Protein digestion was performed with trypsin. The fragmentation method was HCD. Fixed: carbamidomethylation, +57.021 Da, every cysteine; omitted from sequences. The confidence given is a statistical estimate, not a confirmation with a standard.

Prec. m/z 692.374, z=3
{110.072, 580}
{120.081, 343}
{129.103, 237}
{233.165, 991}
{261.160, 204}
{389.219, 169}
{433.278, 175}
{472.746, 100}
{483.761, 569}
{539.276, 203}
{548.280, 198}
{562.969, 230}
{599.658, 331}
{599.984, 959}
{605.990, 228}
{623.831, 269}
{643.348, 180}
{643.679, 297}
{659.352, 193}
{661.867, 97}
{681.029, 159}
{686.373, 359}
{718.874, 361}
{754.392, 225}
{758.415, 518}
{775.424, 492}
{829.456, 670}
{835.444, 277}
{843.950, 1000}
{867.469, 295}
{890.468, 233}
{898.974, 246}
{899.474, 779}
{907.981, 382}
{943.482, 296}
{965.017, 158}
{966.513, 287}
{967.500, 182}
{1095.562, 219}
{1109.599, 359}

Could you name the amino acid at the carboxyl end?
Lysine, i.e. K.

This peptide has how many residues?
Residues: 18.

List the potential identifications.
FIQHLDLIEHASTHTGKK (confidence 99%)

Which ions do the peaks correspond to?
mz,ion
843.950,y15^2+
233.165,a2
899.474,y16-17^2+
829.456,y8
110.072,imm H
483.761,y9^2+
758.415,y7
775.424,y14^2+
907.981,y16^2+
718.874,y13^2+
686.373,prec-18^3+
1109.599,b9
120.081,imm F
643.679,y17^3+ M+1
867.469,b7
966.513,y9
835.444,y15-17^2+
623.831,b10^2+
898.974,y16-18^2+
129.103,y1-18
562.969,y15^3+
754.392,b6
1095.562,y10
261.160,b2
539.276,y10-18^2+
548.280,y10^2+
659.352,b11^2+
643.348,y17^3+
433.278,y4
389.219,b3
965.017,b17^2+